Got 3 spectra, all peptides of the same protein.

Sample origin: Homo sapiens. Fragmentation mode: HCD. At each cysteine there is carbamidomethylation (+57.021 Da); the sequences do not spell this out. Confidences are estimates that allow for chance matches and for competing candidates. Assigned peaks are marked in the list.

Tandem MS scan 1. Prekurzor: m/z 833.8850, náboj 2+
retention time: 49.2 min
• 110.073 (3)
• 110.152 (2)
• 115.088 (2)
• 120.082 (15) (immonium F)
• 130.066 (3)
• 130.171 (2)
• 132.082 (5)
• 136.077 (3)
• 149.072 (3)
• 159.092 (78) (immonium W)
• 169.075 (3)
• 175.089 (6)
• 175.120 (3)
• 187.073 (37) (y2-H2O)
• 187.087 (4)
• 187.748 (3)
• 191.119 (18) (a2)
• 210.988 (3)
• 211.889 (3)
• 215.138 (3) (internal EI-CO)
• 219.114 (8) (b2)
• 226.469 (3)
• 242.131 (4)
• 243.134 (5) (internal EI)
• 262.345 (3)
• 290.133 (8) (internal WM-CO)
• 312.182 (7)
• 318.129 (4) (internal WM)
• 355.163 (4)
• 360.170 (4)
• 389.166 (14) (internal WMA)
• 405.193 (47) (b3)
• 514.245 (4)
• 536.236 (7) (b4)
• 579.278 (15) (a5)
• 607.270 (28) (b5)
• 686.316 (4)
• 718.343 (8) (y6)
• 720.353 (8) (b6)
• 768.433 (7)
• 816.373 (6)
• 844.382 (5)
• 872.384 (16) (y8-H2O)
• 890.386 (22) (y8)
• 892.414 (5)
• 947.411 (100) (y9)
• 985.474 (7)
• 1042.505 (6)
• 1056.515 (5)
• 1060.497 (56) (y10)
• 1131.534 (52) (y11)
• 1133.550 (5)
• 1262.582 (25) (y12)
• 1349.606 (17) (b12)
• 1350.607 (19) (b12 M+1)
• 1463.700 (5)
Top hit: AFWMAIGGDRDEIEG - 99%

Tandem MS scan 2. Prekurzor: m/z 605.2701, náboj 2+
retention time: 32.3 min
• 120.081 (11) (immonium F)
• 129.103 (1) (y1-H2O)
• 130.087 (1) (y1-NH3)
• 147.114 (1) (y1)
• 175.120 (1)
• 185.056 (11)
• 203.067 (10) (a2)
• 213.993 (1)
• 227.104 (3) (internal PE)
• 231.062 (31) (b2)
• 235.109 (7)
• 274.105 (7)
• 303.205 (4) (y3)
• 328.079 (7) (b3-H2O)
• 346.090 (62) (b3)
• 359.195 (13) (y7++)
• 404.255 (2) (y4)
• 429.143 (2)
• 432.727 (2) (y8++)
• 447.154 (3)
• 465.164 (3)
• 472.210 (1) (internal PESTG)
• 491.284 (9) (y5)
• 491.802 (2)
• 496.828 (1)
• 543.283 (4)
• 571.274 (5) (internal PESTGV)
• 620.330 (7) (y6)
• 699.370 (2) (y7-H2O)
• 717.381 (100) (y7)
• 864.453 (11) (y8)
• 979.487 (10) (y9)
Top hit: DDDFPESTGVK - 99%

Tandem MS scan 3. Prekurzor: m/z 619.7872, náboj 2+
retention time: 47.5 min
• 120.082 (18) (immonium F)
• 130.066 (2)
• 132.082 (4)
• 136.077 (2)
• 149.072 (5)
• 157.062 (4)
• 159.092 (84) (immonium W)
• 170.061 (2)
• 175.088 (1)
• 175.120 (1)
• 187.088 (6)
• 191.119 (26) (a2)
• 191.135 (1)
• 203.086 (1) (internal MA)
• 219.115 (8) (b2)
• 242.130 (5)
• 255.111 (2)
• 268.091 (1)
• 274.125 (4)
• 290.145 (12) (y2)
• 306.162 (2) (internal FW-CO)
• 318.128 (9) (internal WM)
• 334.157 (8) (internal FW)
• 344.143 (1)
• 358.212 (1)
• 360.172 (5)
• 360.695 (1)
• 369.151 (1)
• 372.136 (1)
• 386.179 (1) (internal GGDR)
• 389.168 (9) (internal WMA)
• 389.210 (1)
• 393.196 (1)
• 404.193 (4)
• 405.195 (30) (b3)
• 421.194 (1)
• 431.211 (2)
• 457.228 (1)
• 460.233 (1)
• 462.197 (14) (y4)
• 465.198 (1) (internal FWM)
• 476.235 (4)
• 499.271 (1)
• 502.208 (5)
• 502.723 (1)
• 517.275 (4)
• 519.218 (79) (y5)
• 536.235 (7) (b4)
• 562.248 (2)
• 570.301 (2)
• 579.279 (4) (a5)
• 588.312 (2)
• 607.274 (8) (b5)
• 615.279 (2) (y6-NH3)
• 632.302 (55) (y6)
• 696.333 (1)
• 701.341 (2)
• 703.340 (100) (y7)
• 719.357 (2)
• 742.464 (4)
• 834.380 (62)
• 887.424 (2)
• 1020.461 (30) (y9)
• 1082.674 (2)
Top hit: AFWMAIGGDRD - 99%

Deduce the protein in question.
Alpha- and gamma-adaptin-binding protein p34 (AAGAB, Q6PD74).

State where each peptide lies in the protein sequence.
DDDFPESTGVK (150-160), AFWMAIGGDRD (294-304), AFWMAIGGDRDEIEG (294-308).

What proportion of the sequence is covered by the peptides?
26 of its 315 residues (8%).